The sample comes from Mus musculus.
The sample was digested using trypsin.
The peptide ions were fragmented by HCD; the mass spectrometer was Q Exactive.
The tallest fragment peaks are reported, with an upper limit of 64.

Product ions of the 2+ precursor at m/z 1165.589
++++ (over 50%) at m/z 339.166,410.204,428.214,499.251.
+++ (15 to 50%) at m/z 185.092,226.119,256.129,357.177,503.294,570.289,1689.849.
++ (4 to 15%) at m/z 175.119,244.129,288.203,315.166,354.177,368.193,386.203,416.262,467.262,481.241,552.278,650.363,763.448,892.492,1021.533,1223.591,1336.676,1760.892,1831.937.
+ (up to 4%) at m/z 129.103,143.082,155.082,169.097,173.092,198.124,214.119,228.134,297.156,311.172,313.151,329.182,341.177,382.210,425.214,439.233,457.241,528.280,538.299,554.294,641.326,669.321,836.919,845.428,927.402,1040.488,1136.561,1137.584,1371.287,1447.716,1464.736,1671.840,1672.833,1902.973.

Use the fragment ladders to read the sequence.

For the precursor at m/z 1165.589 in charge state 2+, the neutral mass is 2329.163 Da.

Reading the y ions from the C-terminus, with water plus a proton (19.018) as the start:
y1 175.119: +156.101 = R
y2 288.203: +113.084 = L/I
y3 416.262: +128.059 = Q
y4 503.294: +87.032 = S
y5 650.363: +147.069 = F
y6 763.448: +113.085 = L/I
y7 892.492: +129.044 = E
y8 1021.533: +129.041 = E
y9 1136.561: +115.028 = D
y10 1223.591: +87.030 = S
y11 1336.676: +113.085 = L/I
y12 1464.736: +128.060 = Q
y14 1689.849: +225.113 = a gap that may be P + Q (this step gives no order)
y15 1760.892: +71.043 = A
y17 1902.973: +142.081 = perhaps A + A
Final y -> MH+: 427.20 = unidentified residues

From the N-terminus, the b series, with one proton (1.007) as its origin:
b2 185.092: +184.085 = a gap that may be P + S (this step gives no order)
b3 256.129: +71.037 = A
b4 357.177: +101.048 = T
b5 428.214: +71.037 = A
b6 499.251: +71.037 = A
b7 570.289: +71.038 = A
b8 641.326: +71.037 = A

That gives [184.085 Da]ATAAAA[225.113 Da]QLSDEELFSQLR; these steps do not settle the rest. L stands for leucine or isoleucine, which have the same mass.

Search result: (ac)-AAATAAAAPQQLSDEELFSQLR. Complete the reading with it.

184.085: (ac)-AA, 184.085 by calculation
225.113: PQ, 225.111 by calculation
Its calculated mass is 2329.155 Da, and the precursor gives 2329.163.

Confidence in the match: 99%
Fragment annotation: 143.082 (int(AA)), 155.082 (int(AT-18)), 169.097 (int(AP)), 173.092 (int(AT)), 175.119 (y1), 185.092 (b2), 198.124 (int(PQ-28)), 214.119 (int(AAA)), 226.119 (int(PQ)), 228.134 (a3), 244.129 (int(AAT)), 256.129 (b3), 288.203 (y2), 297.156 (int(APQ)), 311.172 (int(AAAP)), 315.166 (int(AATA)), 329.182 (a4), 339.166 (b4-18), 354.177 (int(PQQ)), 357.177 (b4), 368.193 (int(AAPQ)), 410.204 (b5-18), 416.262 (y3), 425.214 (int(APQQ)), 428.214 (b5), 457.241 (int(QQLS)), 467.262 (int(PQQL)), 481.241 (b6-18), 499.251 (b6), 503.294 (y4), 552.278 (b7-18), 554.294 (int(PQQLS)), 570.289 (b7), 641.326 (b8), 650.363 (y5), 669.321 (int(PQQLSD)), 763.448 (y6), 836.919 (y14-17^2), 845.428 (y14^2), 892.492 (y7), 1021.533 (y8), 1136.561 (y9), 1223.591 (y10), 1336.676 (y11), 1447.716 (y12-17), 1464.736 (y12), 1671.840 (y14-18), 1672.833 (y14-17), 1689.849 (y14), 1760.892 (y15), 1902.973 (y17)